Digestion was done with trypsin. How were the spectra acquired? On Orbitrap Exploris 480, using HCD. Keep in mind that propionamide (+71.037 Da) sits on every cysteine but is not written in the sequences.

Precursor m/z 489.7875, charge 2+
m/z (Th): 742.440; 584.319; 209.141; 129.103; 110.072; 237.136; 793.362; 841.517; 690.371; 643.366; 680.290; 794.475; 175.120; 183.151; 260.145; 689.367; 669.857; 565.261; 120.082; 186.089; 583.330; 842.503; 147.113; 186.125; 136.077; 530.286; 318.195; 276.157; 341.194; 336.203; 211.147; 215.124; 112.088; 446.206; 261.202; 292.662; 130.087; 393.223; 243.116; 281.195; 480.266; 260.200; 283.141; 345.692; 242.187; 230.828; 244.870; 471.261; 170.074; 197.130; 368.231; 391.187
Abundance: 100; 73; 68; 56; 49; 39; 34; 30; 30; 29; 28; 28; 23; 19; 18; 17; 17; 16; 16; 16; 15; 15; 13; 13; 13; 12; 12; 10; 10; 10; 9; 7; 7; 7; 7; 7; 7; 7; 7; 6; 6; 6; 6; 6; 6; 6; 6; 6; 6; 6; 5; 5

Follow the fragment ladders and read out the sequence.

For precursor m/z 489.7875 and charge 2+: neutral mass 977.560 Da.

Reading from the C-terminal end, the y series starts at water plus a proton (19.018):
y1 175.120: +156.102 = R
y3 393.223: +218.103 = perhaps A + F (order unknown)
y4 530.286: +137.063 = H
y5 643.366: +113.080 = L/I
y6 742.440: +99.074 = V
y7 841.517: +99.077 = V
From the final y ion to the whole peptide (MH+): 137.05 = H

We read the b series from the N-terminus, starting from a proton (1.007):
b2 237.136: +236.129 = perhaps H + V (order unknown)
b3 336.203: +99.067 = V

So far the sequence reads HVVLH{218.103}R, with masses in place of the unread parts. Read L as L or I.

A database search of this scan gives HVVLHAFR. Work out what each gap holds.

- AF: calculated 218.106, observed 218.103
The whole peptide comes to 977.556 Da, against 977.560 measured.

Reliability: 99%
Assignments:
- 110.07: imm H
- 112.09: imm R-NH3
- 120.08: imm F
- 175.12: y1
- 209.14: a2
- 237.14: b2
- 318.20: b3-H2O
- 336.20: b3
- 393.22: y3
- 530.29: y4
- 643.37: y5
- 742.44: y6
- 841.52: y7